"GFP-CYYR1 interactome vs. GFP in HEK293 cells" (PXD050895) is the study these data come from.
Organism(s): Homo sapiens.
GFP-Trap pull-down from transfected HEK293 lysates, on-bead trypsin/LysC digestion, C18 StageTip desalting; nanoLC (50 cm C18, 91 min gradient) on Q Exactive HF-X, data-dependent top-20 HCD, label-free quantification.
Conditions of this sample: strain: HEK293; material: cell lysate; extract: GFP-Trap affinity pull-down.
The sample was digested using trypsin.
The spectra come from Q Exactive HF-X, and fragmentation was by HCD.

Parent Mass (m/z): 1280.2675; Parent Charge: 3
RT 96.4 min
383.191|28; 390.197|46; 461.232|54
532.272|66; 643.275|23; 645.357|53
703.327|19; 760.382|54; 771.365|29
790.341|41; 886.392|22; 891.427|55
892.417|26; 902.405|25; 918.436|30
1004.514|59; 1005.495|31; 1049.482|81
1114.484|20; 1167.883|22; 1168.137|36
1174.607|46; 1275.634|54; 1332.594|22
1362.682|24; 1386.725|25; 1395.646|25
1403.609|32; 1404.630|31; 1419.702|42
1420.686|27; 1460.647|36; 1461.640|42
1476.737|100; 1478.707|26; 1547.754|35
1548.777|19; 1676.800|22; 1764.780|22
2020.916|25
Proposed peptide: MKPAVDEMFPEGAGPYVDLDEAGGSTGLLMDLAANEK, 0.99
Chemical formula: C166H260N40O58S3
Theoretical neutral mass: 3837.7787 Da
Mass error: +0.5 ppm
Share of listed intensity explained: 73%
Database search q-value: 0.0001
Order not shown by the fragments: M1-E7, P10-G12, P15-D20, G27-L28, N35-K37
Peaks accounted for: 383.19 = internal-PAVD; 390.20 = y3; 461.23 = y4; 532.27 = y5; 643.28 = internal-PAVDEM; 645.36 = y6; 703.33 = internal-PYVDLD; 760.38 = y7; 771.37 = b7; 891.43 = y8; 902.41 = b8; 1004.51 = y9; 1049.48 = b9; 1174.61 = y11; 1275.63 = y12; 1332.59 = b12; 1362.68 = y13; 1395.65 = y28^2; 1403.61 = b13; 1419.70 = y14; 1460.65 = b14; 1461.64 = b14 iso1; 1476.74 = y15; 1547.75 = y16; 1676.80 = y17